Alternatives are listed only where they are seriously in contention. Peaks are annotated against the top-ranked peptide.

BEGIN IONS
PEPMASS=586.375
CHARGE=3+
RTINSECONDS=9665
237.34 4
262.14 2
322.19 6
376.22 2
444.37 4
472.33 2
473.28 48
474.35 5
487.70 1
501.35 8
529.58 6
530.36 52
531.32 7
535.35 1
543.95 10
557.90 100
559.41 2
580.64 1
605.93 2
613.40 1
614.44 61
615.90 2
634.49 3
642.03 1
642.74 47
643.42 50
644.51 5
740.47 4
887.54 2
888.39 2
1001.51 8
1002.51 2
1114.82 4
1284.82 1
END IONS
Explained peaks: 237.34 y2++, 322.19 y4++, 376.22 y1, 444.37 b6++, 473.28 y2, 474.35 y2 isotope, 501.35 b7++, 530.36 y3, 531.32 y3 isotope, 557.90 b8++, 614.44 b9++, 642.74 b10++, 643.42 y4, 644.51 y4 isotope, 740.47 b5, 887.54 b6, 1001.51 b7, 1002.51 b7 isotope, 1114.82 b8, 1284.82 b10
Leading candidate: [TMT6plex]-LLNGLFNIIGPK[TMT6plex] (99%)
Elemental formula: C78[13C]8H143N17[15N]2O19 | Monoisotopic mass: 1756.1017 Da | Share of listed intensity explained: 92% | Source protein: Glycolipid transfer protein (PAPYR_5931, A0ABQ8UIY4)

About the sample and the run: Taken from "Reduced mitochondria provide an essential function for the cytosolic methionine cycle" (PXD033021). Sample source (organism): Paratrimastix pyriformis. Recorded for this sample: material: cells; tmt channels: differential centrifugation subcellular fractions (LOPIT). Digestion enzyme: trypsin. Setup: Orbitrap Fusion, CID. Fragment masses are of low resolution, good to about 0.5 m/z.